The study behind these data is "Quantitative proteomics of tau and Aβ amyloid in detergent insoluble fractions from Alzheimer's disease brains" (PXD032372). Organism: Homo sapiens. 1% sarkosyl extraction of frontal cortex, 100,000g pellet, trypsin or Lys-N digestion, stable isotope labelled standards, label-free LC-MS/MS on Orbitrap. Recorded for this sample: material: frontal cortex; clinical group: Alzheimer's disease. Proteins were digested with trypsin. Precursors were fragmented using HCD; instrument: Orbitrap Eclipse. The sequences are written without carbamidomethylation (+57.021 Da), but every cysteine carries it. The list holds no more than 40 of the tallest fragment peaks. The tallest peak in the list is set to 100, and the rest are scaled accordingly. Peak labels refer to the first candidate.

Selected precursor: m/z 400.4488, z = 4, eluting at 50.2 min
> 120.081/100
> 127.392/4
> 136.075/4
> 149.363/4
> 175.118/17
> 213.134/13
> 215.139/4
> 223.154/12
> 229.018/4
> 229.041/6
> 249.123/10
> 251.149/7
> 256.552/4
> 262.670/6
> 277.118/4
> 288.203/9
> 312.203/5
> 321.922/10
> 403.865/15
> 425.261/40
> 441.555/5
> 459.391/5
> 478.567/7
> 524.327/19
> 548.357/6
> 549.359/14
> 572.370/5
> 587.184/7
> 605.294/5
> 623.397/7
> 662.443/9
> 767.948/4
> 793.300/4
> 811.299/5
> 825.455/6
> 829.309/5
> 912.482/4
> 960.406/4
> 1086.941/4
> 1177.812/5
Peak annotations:
imm F: 120.081
y1: 175.118
y3^2+: 213.134
int LH-CO: 223.154
a2: 249.123
int LH: 251.149
y4^2+: 262.670
b2: 277.118
y2: 288.203
y5^2+: 312.203
y10^3+: 403.865
y3: 425.261
y11^3+: 441.555
y4: 524.327
y10^2+: 605.294
y5: 623.397
y7: 825.455
y8: 912.482
Top candidate: FELHCSSDVVHIR [confident, 99%]
Modifications: only the fixed ones | Calculated mass: 1597.7671 Da | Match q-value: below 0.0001 | Organism: Homo sapiens